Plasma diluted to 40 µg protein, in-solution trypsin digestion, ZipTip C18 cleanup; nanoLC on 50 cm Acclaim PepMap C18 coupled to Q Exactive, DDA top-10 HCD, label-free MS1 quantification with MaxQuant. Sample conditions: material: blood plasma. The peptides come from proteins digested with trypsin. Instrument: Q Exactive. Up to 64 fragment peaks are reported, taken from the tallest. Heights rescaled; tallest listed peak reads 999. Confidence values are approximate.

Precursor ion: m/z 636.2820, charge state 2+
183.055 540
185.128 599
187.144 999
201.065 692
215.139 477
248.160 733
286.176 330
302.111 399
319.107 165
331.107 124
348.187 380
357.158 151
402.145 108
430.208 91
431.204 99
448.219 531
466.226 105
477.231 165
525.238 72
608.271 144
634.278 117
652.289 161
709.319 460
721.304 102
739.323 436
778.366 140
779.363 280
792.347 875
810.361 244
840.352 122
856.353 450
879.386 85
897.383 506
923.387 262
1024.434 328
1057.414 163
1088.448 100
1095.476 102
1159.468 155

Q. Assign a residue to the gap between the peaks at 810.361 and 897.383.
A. They sit 87.022 apart, and that matches serine (S) (residue mass 87.032).

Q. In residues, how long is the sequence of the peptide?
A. Its length is 11 residues.

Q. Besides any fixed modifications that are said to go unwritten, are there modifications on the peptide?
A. Yes, this peptide has carbamidomethylation on C3 and dioxidation on W9.

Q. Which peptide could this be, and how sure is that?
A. ITC(+57.02)SASGEW(+31.99)TK
Match confidence: very likely, 90%

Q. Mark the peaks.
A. 248.16 -> y2 | 466.23 -> y3 | 652.29 -> y5 | 739.32 -> y6 | 810.36 -> y7 | 897.38 -> y8 | 1057.41 -> y9 | 215.14 -> b2 | 448.22 -> y3-H2O | 634.28 -> y5-H2O | 721.30 -> y6-H2O | 792.35 -> y7-H2O | 879.39 -> y8-H2O | 357.16 -> b3-H2O | 187.14 -> a2 | 319.11 -> internal C(+57.02)SA

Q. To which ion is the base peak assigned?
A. The peak at m/z 187.144 belongs to a2, i.e. the first 2 residues (IT), charge 1+, minus CO.